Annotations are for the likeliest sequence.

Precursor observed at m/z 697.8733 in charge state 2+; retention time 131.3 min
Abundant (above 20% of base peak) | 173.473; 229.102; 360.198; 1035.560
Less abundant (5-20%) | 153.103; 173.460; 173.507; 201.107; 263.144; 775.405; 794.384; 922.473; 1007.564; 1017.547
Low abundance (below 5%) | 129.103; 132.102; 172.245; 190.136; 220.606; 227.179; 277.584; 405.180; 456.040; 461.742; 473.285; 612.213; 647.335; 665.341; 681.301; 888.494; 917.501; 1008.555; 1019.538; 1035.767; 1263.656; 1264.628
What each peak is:
360.198 y3
1035.560 b8
229.102 int PM
201.107 int PM-CO
922.473 b7
1007.564 a8
263.144 y2
775.405 b6
1017.547 b8-H2O
473.285 y4
461.742 b7^2+
1263.656 b10
647.335 b5
405.180 int FEQ
132.102 y1
ID: KIEFEQFLPML (confident)
Formula: C67H103N13O17S; Calculated mass: 1393.7316 Da; Bond coverage: 6 of 10; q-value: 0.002; Neutral mass: 1393.732 Da; Cleavage: one end was not made by the enzyme; Residues the ladder does not order: K1-E5

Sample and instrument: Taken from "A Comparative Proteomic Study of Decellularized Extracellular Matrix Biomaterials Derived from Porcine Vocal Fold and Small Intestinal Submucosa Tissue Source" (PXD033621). Biological source: Sus scrofa. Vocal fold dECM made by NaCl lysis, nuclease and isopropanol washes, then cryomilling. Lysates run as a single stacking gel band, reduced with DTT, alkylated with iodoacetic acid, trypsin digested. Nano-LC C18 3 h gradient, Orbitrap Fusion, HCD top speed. Experimental condition: material: vocal fold; treatment: decellularized. Peptides were generated by digestion with trypsin. The peptides were measured on Orbitrap Fusion.